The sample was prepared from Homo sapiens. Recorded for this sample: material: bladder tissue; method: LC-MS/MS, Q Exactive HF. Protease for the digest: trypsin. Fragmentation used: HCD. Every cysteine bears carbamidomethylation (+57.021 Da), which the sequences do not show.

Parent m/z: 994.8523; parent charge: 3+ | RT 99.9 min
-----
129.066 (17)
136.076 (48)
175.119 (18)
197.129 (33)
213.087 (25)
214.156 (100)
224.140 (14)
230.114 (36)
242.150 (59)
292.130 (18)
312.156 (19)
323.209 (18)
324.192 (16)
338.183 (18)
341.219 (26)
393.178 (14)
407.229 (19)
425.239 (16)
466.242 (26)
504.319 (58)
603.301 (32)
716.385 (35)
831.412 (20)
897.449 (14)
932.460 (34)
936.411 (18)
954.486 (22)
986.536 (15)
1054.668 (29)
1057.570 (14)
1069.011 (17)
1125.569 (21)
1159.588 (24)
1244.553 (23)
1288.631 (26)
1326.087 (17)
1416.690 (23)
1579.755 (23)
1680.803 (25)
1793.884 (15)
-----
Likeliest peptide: QIVTQYQTIILTYQENLTDLHQYR with an M+1 precursor
Estimated confidence: fairly high
Mods: none | Elemental formula: C134H209N35O42 | Backbone bonds with an ion: 15 of 23 | Organism: Homo sapiens | Precursor neutral mass: 2981.535 Da (M+1 peak)
What each peak is:
  136.076 Y immonium
  175.119 y1
  214.156 a2
  224.140 b2-H2O
  230.114 internal TQ
  242.150 b2
  292.130 internal QY
  323.209 b3-H2O
  324.192 b3-NH3
  338.183 y2
  341.219 b3
  393.178 internal TQY
  425.239 b4-NH3
  466.242 y3
  603.301 y4
  716.385 y5
  831.412 y6
  897.449 y14++
  932.460 y7
  1057.570 b9-H2O
  1159.588 y9
  1288.631 y10
  1416.690 y11
  1579.755 y12
  1680.803 y13
  1793.884 y14